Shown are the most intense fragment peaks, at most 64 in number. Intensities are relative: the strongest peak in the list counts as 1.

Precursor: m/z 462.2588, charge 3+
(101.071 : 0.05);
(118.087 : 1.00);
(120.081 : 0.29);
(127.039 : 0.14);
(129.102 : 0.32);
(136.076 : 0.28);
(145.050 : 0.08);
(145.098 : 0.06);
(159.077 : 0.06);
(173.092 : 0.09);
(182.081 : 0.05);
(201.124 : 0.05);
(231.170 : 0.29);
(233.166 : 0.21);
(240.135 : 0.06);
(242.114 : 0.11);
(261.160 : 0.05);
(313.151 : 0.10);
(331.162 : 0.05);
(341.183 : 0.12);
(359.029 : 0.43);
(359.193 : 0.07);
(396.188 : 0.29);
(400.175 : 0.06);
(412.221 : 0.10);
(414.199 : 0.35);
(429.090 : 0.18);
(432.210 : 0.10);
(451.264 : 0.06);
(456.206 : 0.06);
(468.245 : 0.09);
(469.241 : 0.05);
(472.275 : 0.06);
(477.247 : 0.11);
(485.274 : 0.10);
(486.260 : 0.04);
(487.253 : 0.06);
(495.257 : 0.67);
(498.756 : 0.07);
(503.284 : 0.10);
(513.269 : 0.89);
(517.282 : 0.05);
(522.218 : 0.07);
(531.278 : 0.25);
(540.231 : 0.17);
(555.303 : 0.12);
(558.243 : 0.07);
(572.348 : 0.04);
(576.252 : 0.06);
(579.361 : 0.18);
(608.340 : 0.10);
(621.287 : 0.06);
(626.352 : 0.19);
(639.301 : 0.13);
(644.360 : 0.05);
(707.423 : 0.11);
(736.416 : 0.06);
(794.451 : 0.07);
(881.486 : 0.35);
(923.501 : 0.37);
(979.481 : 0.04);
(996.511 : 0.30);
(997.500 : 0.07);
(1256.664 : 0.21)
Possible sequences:
* KFLDSSQKRLY, probability 0.99
Monoisotopic mass: 1383.7510 Da | Precursor mass error: +2.5 ppm | Explained intensity: 22% | From protein: Zinc finger protein 214 (ZNF214, Q9UL59) | Protein positions: 18-28 | Protein's organism: Homo sapiens | Residues whose order the peaks leave open: R9-L10
Identified fragments: 101.07: Imm-Q; 120.08: Imm-F; 136.08: Imm-Y; 182.08: y1; 331.16: b6-NH3(2+); 451.26: y3; 487.25: b4-NH3; 498.76: y8(2+); 555.30: y9(2+); 579.36: y4; 707.42: y5; 794.45: y6; 881.49: y7; 979.48: y8-NH3; 996.51: y8; 1256.66: y10

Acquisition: Derived from Homo sapiens. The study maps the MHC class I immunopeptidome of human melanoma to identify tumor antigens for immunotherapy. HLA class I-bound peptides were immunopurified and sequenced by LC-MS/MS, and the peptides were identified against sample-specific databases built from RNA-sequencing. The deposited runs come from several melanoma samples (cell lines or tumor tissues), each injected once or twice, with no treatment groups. These are peptides measured without any protease digest. Instrument for these spectra: orbitrap.